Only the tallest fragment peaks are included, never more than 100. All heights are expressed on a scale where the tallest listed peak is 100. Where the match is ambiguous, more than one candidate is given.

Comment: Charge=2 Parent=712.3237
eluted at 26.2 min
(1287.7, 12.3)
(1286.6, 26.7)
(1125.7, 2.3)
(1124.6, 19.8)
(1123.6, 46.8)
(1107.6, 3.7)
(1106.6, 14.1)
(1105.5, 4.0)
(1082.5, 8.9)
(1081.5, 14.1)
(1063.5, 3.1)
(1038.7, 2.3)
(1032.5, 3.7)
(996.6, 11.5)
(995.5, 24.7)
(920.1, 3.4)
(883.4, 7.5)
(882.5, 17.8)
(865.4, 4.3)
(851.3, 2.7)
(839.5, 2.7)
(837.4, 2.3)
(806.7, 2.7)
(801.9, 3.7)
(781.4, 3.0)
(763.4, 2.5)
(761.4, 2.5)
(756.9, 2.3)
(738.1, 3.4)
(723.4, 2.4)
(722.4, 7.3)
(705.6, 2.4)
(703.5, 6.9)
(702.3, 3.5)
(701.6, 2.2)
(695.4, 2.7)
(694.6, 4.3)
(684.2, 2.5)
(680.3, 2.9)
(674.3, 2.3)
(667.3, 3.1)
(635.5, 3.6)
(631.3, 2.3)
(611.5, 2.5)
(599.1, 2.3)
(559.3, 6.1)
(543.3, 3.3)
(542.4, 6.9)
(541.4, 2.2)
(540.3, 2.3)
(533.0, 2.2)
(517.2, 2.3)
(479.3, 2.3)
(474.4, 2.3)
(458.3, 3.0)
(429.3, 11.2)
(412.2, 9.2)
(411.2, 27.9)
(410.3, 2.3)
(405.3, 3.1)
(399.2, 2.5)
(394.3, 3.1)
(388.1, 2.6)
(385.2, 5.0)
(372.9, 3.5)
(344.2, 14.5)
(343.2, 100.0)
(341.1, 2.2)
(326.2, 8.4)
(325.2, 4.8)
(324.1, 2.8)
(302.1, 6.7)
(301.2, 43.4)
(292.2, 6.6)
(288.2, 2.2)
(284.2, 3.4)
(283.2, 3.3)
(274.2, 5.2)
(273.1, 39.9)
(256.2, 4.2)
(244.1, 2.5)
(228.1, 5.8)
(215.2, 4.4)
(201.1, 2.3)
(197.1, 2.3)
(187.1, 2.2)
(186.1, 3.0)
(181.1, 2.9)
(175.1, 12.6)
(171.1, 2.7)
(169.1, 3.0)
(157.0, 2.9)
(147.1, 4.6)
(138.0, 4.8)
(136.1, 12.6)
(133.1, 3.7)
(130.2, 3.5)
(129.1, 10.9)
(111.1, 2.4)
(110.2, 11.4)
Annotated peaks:
343.2  y3
1123.6  y9
301.2  b2
273.1  a2
411.2  b3-H2O
1286.6  y10
995.5  y8
1124.6  y9 iso1
882.5  y7
1106.6  y9-NH3
1081.5  b8
136.1  imm Y
175.1  y1
1287.7  y10 iso1
996.6  y8 iso1
429.3  b3
1082.5  b8 iso1
326.2  y3-NH3
883.4  y7 iso1
722.4  y6
542.4  b4
559.3  y5
1105.5  y9-H2O
1107.6  y9-NH3 iso1
702.3  b5
543.3  b4 iso1
283.2  b2-H2O
1063.5  b8-H2O
458.3  y4
684.2  b5-H2O
723.4  y6 iso1
837.4  a6
674.3  a5
Peptide matches:
* HYQLC(cam)YTDPAR	99%
Calculated monoisotopic mass: 1422.6350 Da; Mass error: -1.5 ppm; Organism: Exaiptasia diaphana; Residues the ladder does not order: P9-A10

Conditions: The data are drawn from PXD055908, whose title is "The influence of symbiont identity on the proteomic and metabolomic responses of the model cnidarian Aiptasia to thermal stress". Taxonomy: Exaiptasia diaphana. The sample: material: host tissue fraction (symbionts removed). The peptides result from digestion with trypsin. The fragmentation method was HCD, and the measurements were made on Orbitrap Fusion Lumos. Expect fragment mass errors of up to 0.5 m/z.